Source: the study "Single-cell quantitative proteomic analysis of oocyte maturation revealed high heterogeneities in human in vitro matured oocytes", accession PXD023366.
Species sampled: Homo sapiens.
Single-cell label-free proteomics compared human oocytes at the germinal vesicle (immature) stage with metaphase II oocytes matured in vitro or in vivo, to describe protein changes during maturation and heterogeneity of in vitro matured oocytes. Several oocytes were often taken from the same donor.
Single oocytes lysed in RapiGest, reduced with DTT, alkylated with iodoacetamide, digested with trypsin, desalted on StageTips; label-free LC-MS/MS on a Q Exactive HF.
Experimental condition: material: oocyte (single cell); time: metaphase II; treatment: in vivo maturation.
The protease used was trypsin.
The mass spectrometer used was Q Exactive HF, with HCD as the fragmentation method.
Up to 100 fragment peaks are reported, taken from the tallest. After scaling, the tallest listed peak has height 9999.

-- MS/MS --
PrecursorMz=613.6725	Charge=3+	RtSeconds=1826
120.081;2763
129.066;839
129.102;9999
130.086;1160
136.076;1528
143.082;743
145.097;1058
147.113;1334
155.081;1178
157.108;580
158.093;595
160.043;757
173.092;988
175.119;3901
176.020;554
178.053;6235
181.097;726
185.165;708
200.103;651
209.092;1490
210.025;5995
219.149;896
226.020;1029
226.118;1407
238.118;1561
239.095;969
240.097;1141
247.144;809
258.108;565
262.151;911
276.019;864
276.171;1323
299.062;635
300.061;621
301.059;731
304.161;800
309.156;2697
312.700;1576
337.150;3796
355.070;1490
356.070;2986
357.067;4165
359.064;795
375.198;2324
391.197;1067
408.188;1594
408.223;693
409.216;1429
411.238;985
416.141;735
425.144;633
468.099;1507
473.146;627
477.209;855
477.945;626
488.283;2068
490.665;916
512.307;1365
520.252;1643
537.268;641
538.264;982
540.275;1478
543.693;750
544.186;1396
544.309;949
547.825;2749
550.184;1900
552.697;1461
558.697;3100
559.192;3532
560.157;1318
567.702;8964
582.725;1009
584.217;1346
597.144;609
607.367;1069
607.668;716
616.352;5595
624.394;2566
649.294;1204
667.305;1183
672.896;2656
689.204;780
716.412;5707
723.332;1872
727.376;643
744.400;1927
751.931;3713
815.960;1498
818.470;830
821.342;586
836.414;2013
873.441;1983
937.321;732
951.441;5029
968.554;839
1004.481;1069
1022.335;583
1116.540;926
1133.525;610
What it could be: {"[Gln->pyro-Glu]-QPGAASLHAASAAVPVRPR": "99%"}
Error: +2.5 ppm
Bonds covered: 10 of 18
Neutral mass: 1837.996 Da
Residues whose order the peaks leave open: Q1-P2, G3-A4, A10-A13, P15-P18
Fragment annotation: 157.108 y1-H2O, 158.093 y1-NH3, 175.119 y1, 181.097 a2, 200.103 int. GAA, 209.092 b2, 226.118 int. PGA, 238.118 a3, 309.156 a4, 312.700 y5²⁺, 337.150 b4, 408.188 b5, 409.216 int. ASLH, 477.209 b6-H2O, 512.307 y10²⁺, 544.309 y17³⁺, 547.825 y11²⁺, 607.367 y5-NH3, 607.668 precursor-H2O³⁺, 616.352 y12²⁺, 624.394 y5, 672.896 y13²⁺, 716.412 y14²⁺, 751.931 y15²⁺, 815.960 y17²⁺, 1116.540 b13